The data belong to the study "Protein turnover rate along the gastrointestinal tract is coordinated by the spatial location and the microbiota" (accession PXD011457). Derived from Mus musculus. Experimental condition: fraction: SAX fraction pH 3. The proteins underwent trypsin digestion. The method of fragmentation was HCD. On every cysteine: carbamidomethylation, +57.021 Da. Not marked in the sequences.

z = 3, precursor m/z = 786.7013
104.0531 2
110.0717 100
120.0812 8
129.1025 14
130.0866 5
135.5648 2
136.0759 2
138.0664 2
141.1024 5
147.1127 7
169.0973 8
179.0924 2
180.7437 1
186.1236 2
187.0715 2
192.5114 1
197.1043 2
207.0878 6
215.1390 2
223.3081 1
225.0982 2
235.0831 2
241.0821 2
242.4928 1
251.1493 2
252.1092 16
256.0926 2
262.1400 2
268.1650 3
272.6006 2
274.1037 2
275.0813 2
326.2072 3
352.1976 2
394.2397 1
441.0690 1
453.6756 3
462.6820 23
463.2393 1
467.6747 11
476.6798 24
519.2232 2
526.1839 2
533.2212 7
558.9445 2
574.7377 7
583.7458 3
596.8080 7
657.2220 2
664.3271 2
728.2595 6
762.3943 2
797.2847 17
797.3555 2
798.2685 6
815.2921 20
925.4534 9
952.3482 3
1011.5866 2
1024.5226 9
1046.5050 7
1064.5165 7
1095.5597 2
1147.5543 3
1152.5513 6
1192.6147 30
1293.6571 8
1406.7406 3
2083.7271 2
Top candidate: HNNCMASHLTPAVYARLCDK - 99%
Chemical formula: C98H156N32O30S3; Monoisotopic mass: 2357.0827 Da; Precursor mass error: -0.3 ppm; Cleavages seen: 14 of 19; Taxon: Mus musculus; Observed mass: 2357.082 Da; Order taken from the database: H1-N2, N3-C4, A15-C18
Explained peaks: y1 147.1127; y2 262.1400; y6 762.3943; y7 925.4534; y8 1024.5226; y9 1095.5597; y10 1192.6147; y10^2 596.8080; y11 1293.6571; y12 1406.7406; b2 252.1092; b4 526.1839; b5 657.2220; b6 728.2595; b7 815.2921; b8 952.3482; b8^2 476.6798; b9^2 533.2212; b10^2 583.7458; y1-H2O 129.1025; y1-NH3 130.0866; b2-NH3 235.0831; b7-H2O 797.2847; b7-NH3 798.2685; b8-H2O^2 467.6747; b10-H2O^2 574.7377; internal PA-CO 141.1024; internal PA 169.0973; internal SH-CO 197.1043; internal SH-H2O 207.0878; internal LT 215.1390; internal SH 225.0982; internal HL 251.1493; internal PAV 268.1650; internal NC 275.0813; internal HLT 352.1976; M immonium 104.0531; H immonium 110.0717; Y immonium 136.0759